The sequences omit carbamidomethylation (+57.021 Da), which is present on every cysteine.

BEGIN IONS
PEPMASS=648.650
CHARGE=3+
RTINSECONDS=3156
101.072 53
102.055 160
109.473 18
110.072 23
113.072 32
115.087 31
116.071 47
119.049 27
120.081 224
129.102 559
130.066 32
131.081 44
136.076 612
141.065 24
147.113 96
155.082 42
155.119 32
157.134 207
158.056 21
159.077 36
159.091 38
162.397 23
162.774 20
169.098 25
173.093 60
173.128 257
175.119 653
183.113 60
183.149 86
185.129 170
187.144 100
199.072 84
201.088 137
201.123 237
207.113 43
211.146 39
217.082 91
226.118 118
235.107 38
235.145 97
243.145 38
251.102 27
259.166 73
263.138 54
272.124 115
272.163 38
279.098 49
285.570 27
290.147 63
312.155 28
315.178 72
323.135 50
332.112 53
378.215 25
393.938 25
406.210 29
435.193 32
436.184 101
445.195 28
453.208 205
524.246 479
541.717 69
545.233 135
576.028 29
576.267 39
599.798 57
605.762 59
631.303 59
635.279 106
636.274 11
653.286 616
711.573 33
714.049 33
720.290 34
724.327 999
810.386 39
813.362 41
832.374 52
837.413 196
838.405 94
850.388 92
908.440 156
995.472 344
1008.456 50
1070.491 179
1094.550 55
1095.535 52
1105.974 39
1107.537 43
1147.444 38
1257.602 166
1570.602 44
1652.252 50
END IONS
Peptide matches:
- LSEDNKYVSALAEAYDR | 99%
Monoisotopic mass: 1942.9272 Da; Matched intensity: 69%; Observed mass: 1942.928 Da
Labelled peaks: 102.055 imm. E; 131.081 int SA-CO; 136.076 imm. Y; 141.065 int SA-H2O; 157.134 int AL-CO; 159.077 int SA; 173.093 int AE-CO; 173.128 a2; 175.119 y1; 183.113 b2-H2O; 185.129 int AL; 199.072 int SE-H2O; 201.088 int AE; 201.123 b2; 207.113 int AY-CO; 217.082 int SE; 235.107 int AY; 235.145 int YV-CO; 243.145 int NK; 251.102 int YD-CO; 263.138 int YV; 272.124 int AEA; 272.163 int SAL; 279.098 int YD; 290.147 y2; 312.155 b3-H2O; 406.210 int NKY; 435.193 y3-H2O; 436.184 y3-NH3; 445.195 b4; 453.208 y3; 524.246 y4; 635.279 y5-H2O; 636.274 y5-NH3; 653.286 y5; 724.327 y6; 832.374 b7-H2O; 837.413 y7; 850.388 b7; 908.440 y8; 995.472 y9; 1094.550 y10; 1107.537 b10; 1257.602 y11

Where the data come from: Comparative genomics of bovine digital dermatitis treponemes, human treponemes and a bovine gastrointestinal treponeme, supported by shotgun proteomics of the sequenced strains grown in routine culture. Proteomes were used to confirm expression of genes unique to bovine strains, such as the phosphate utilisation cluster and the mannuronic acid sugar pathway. Recorded for this sample: material: cell pellet. Proteins were subjected to digestion with trypsin. Instrument = Q Exactive.